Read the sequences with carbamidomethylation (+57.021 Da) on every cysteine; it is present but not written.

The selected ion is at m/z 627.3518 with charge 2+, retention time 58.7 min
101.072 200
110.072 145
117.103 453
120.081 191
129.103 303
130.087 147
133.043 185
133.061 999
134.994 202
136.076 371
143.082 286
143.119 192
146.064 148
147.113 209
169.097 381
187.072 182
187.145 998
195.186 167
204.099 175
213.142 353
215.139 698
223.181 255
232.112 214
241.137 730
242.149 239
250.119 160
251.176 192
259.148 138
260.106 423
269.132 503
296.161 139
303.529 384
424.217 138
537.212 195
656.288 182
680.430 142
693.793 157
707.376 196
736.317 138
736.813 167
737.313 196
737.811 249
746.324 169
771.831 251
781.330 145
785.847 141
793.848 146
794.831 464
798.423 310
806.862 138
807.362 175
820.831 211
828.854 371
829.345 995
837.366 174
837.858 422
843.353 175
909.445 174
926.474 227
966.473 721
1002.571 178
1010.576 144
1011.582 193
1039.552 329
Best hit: TLLQNFLNYK - 99%
Theoretical neutral mass: 1252.6816 Da
Share of listed intensity explained: 23%
Protein match: Aminodeoxychorismate/anthranilate synthase component II (pabA, A0ABT6TRJ0)
Residues: 178-187
Order not shown by the fragments: T1-L2, N5-L7, N8-Y9
Identified fragments:
mz,ion
147.113,y1
424.217,y3
798.423,y6
926.474,y7
1039.552,y8
215.139,b2
129.103,y1-H2O
130.087,y1-NH3
909.445,y7-NH3
187.145,a2
101.072,imm. Q
120.081,imm. F
136.076,imm. Y

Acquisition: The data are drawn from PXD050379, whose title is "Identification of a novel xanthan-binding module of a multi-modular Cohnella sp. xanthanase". Sample organism: Cohnella sp. Experimental condition: strain: 56 VKM B-36720; genome: JAZDQE000000000; material: culture supernatant (secretome); extract: in-gel tryptic digest. Digestion of the proteins employed trypsin. Instrument: Q Exactive HF, HCD.